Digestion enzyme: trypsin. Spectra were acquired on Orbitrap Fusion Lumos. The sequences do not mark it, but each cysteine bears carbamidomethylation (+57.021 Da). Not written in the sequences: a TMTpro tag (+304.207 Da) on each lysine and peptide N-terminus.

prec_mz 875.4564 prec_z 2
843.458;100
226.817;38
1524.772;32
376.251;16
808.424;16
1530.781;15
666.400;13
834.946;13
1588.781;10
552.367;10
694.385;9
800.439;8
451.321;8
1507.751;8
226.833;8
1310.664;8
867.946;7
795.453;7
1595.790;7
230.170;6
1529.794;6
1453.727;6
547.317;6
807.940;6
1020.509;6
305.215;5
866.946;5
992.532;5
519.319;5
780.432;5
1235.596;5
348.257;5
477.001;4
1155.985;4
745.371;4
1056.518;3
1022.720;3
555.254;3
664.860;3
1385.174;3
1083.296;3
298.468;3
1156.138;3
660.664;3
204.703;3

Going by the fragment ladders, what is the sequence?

With a charge of 2+, the precursor at m/z 875.4564 amounts to 1748.898 Da as a neutral molecule.

y ladder (C-terminus first), start = water + proton (19.018):
y1 451.321: +432.303 = K(+304.21)
y2 552.367: +101.046 = T
y4 795.453: +243.086 = a gap that could be D + Q, or E + N, or G + W
y6 1056.518: +261.065 = a gap that could be C(+57.02) + T, or M(+15.99) + N
The whole peptide (MH+) lies 693.39 above the last y ion, matching an open gap

b-ion series, N-terminus onward, starting at 1.007 (a proton):
b1 376.251: +375.244 = A with the terminal +304.21
b3 547.317: +171.066 = a gap that could be G + N
b4 694.385: +147.068 = F
b5 808.424: +114.039 = N

b 808.424 plus y 795.453 differs from the neutral mass plus two protons by 147.04 = M(+15.99)

The steps fix A(171.066 Da)FNM(+15.99)(243.086 Da)TK, where a mass stands for residues that they leave open.

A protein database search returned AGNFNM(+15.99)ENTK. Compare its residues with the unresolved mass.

171.066 Da is GN, whose residues add up to 171.064.
243.086 Da is EN, whose residues add up to 243.086.
The whole peptide comes to 1748.901 Da, against 1748.898 measured.

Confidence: 99%
Peak labels:
intact tag	305.215
a1	348.257
b1	376.251
y1	451.321
a3	519.319
b3	547.317
y2	552.367
b4	694.385
a5	780.432
y4	795.453
b5	808.424
precursor-CH4SO 2+	843.458
precursor-NH3 2+	866.946
y6-CH4SO	992.532
b7-CH4SO	1020.509
y6	1056.518
b9-CH4SO	1235.596
y9-CH4SO	1310.664